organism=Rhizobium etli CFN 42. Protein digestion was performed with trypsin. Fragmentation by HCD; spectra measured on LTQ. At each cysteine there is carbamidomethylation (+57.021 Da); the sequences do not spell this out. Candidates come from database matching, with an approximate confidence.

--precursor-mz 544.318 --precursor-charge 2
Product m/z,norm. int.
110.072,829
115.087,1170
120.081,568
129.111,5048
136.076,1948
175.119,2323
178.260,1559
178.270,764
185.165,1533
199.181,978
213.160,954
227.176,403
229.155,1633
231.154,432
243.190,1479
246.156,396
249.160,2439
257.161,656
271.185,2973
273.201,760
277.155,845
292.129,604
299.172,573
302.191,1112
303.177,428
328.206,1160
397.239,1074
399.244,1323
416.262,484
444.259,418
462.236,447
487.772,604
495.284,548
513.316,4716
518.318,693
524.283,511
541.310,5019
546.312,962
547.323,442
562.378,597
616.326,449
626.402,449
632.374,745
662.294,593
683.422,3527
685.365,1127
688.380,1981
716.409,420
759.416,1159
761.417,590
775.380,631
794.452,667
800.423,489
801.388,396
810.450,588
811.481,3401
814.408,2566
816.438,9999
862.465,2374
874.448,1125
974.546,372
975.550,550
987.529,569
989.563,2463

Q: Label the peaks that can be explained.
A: y1 +R = 175.119, y2 +A = 246.156, y4 +VA = 416.262, y5 +P = 513.316, y5++ = 257.161, y6 +L = 626.402, y7 +G = 683.422, y8 +Q = 811.481, y9 +Y = 974.546, y9++ = 487.772, b2 +LY = 277.155, b4 +QG = 462.236, y8-NH3 = 794.452, a2 = 249.160, int QGL = 299.172, imm Y = 136.076

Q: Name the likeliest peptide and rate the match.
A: LYQGLPVAAR
Reliability: 0.99
Could also be: none found

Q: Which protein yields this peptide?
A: SAM-dependent methyltransferase protein (RHE_CH03811, Q2K3M7), residues 191 to 200.

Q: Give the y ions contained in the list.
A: y1, y2, y4, y5, y6, y7, y8 and y9.